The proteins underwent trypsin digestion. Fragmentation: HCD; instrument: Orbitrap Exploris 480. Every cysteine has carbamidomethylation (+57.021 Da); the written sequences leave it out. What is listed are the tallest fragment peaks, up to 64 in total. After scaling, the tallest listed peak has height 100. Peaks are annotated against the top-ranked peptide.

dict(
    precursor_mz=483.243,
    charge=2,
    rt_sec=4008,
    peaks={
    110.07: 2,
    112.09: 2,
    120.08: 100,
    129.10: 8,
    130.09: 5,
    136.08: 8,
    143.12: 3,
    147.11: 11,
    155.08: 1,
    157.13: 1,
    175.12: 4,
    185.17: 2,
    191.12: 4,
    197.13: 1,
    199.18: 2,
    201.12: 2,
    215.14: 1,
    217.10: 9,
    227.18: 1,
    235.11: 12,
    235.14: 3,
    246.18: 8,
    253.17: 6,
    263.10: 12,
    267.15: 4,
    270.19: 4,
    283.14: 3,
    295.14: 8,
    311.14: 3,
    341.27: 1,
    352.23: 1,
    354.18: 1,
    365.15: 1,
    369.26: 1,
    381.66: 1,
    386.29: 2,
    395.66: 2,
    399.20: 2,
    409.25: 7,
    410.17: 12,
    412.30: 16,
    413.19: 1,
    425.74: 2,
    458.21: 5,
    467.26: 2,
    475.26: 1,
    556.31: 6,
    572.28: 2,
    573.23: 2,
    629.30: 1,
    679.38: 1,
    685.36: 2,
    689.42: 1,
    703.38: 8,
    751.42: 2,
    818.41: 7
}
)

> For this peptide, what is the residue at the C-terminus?
K, lysine.

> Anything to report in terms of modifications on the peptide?
No.

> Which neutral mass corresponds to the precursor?
964.471 Da, from (m/z − 1.00728) × 2.

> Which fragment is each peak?
147.11: y1+, 246.18: y2+, 409.25: y3+, 556.31: y4+, 703.38: y5+, 818.41: y6+, 263.10: b2+, 410.17: b3+, 129.10: y1-H2O+, 130.09: y1-NH3+, 235.11: a2+, 267.15: int FF-CO, 283.14: int FY-CO, 295.14: int FF, 311.14: int FY, 458.21: int FFY, 573.23: int DFFY, 120.08: F immonium, 136.08: Y immonium

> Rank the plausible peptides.
FDFFYVK
Assignment confidence: confident, 99%

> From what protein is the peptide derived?
Phenylalanine--tRNA ligase beta subunit (pheT, A0A857DFT3), residues 617 to 623.

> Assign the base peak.
m/z 120.08 represents F immonium, namely the immonium ion of phenylalanine.